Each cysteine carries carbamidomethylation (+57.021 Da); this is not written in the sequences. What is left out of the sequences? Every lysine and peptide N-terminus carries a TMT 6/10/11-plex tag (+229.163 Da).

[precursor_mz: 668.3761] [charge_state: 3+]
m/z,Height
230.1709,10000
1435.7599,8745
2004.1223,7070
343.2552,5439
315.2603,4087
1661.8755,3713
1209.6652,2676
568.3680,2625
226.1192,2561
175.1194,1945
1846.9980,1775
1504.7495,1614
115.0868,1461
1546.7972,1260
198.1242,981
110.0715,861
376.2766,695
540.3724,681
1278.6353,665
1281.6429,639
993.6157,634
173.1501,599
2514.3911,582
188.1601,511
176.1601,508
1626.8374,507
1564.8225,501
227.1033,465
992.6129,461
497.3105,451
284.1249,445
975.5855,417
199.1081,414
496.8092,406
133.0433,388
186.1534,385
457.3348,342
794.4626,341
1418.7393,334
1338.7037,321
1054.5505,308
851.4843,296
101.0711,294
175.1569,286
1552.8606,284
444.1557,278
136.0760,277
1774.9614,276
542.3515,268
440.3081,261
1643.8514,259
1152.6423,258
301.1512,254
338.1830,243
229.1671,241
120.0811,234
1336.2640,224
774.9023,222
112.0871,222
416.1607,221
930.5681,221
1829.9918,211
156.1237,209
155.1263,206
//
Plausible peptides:
* LPQPEGCPSKLYR: 0.99
Modified residues: only the fixed ones
Formula: C84[13C]8H149N21[15N]2O24S
Intensity explained: 65%
Protein's organism: Homo sapiens
Measured neutral mass: 2002.106 Da
Order not fixed by the main ion series: P8-K10
Peak identities: immonium Q at 101.07 | immonium R-NH3 at 112.09 | immonium C(cam) at 133.04 | immonium Y at 136.08 | y1+ at 175.12 | internal-PQ-CO at 198.12 | internal-PE-CO at 199.11 | internal-PQ at 226.12 | internal-PE at 227.10 | whole tag at 230.17 | internal-PEG at 284.12 | a1+ at 315.26 | y2+ at 338.18 | b1+ at 343.26 | b2+ at 440.31 | internal-PEGC at 444.16 | y6++ at 496.81 | y6++ M+1 at 497.31 | a3+ at 540.37 | internal-PSK at 542.35 | b3+ at 568.37 | b5+ at 794.46 | b6+ at 851.48 | y6-NH3+ at 975.59 | y6+ at 992.61 | y7+ at 1152.64 | y8+ at 1209.67 | y9+ at 1338.70 | y10-NH3+ at 1418.74 | y10+ at 1435.76 | y11-NH3+ at 1546.80 | b10+ at 1552.86 | y12-NH3+ at 1643.85

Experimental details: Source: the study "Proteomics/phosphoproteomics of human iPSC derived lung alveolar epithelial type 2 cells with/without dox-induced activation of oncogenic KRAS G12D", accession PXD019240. Species of origin: Homo sapiens. Human iPSC-derived alveolar epithelial type 2 cells (iAEC2s) engineered with a doxycycline-inducible oncogenic KRAS G12D cassette were used to model the earliest events of lung adenocarcinoma initiation. Dox-exposed and vehicle-exposed cells were compared by TMT-labelled deep proteomics and phosphoproteomics; all eight samples were pooled in one TMT set, so every run holds both conditions. The sample: strain: iPSC line with NKX2-1 GFP and SFTPC tdTomato reporters; material: iPSC-derived alveolar epithelial type 2 cells; genotype: doxycycline-inducible KRAS G12D in AAVS1; extract: whole proteome; tmt mix: doxycycline vs vehicle. The protease used was trypsin. Analysis was carried out on Q Exactive HF-X. Processing: isotope clusters collapsed and converted to charge 1; other peaks left as measured.